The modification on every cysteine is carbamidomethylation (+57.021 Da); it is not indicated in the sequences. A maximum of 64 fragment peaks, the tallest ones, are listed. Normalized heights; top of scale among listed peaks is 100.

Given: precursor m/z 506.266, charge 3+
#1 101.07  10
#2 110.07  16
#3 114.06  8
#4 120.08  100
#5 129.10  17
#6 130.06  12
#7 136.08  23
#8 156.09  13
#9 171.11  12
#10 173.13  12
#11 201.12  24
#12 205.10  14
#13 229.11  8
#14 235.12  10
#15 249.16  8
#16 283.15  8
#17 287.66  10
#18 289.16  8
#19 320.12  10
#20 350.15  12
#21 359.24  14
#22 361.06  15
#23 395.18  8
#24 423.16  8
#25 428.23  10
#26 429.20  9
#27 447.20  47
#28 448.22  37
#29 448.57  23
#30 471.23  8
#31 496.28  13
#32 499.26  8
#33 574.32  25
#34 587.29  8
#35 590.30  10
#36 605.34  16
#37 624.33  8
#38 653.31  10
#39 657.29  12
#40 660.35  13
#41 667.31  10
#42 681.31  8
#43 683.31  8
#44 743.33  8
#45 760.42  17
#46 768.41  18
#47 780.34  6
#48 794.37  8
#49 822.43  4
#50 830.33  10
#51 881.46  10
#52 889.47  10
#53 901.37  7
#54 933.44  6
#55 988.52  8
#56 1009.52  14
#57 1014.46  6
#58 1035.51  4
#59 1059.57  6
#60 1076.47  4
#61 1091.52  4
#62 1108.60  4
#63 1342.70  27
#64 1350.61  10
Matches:
  TVQEAVESVPDKSK: strong
PTMs: none; Molecular formula: C64H109N17O25; Explained intensity: 14%; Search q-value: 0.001; Organism: Cucumis melo
Peak annotations: y5 574.32; b2 201.12; y7 760.42; a2 173.13; y5++ 287.66; y8 889.47; Q immonium 101.07; y9 988.52; y10 1059.57
Probable co-eluting peptide: EVPPHDPHVQDAAQHALR, charge 4, m/z 505.00; its peaks: y3 359.24; y8 881.46; y9 1009.52; y12 1342.70

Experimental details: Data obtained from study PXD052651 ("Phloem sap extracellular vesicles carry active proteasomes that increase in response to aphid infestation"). Sample from Cucumis melo var. momordica. Sample details: material: phloem sap extracellular vesicles. Enzyme used for proteolysis: trypsin. Analysis was carried out on TripleTOF 5600.